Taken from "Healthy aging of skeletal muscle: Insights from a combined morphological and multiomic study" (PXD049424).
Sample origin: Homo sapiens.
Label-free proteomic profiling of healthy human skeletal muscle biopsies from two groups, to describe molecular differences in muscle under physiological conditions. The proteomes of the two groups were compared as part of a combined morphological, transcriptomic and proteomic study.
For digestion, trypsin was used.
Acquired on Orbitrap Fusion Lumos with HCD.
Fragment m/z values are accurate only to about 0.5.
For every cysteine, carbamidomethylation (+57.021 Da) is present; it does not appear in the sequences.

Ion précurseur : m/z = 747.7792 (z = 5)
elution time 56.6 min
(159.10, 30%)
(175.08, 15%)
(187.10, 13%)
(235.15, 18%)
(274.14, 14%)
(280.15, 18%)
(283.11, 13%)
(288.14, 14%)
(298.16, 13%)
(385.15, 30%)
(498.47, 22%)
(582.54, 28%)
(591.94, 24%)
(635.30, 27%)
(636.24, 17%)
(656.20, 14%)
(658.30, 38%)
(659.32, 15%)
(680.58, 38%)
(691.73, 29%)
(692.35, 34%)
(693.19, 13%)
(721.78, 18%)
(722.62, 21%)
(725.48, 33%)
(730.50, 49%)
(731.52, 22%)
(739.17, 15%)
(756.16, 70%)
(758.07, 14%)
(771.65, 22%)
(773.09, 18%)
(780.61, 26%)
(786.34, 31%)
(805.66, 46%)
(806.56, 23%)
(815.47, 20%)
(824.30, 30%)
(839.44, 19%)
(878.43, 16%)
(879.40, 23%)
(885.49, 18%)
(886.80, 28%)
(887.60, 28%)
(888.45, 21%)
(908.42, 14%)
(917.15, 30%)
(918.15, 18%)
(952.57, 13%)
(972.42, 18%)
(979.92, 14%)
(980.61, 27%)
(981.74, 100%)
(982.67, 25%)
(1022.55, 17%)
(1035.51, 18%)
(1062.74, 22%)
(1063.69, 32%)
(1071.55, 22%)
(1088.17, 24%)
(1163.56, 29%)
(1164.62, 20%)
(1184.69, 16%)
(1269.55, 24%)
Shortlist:
  KPPVFDQHLTPVTVSEGEYVQLSCHVQGSEPIR via the M+1 peak (prob. 0.90)
Modifications: only the fixed ones; Formula: C165H257N45O52S; Calculated monoisotopic mass: 3732.8570 Da; Taxon: Homo sapiens; Measured neutral mass: 3733.860 Da (M+1 peak)
Peak assignments: y1 at 175.08; y2 at 288.14; y3 at 385.15; y6 at 658.30; y7 at 786.34; y8 at 885.49; y9 at 1022.55; y10^2 at 591.94; y11 at 1269.55; y11^2 at 635.30; y13^2 at 756.16; y14^2 at 805.66; y17^2 at 979.92; y19^2 at 1088.17; b10 at 1163.56; b10^2 at 582.54; b12^2 at 680.58; b14^2 at 780.61; b17^2 at 917.15; b18^2 at 981.74; b16-18^2 at 879.40; b18-18^2 at 972.42; y6+i at 659.32; b10+i at 1164.62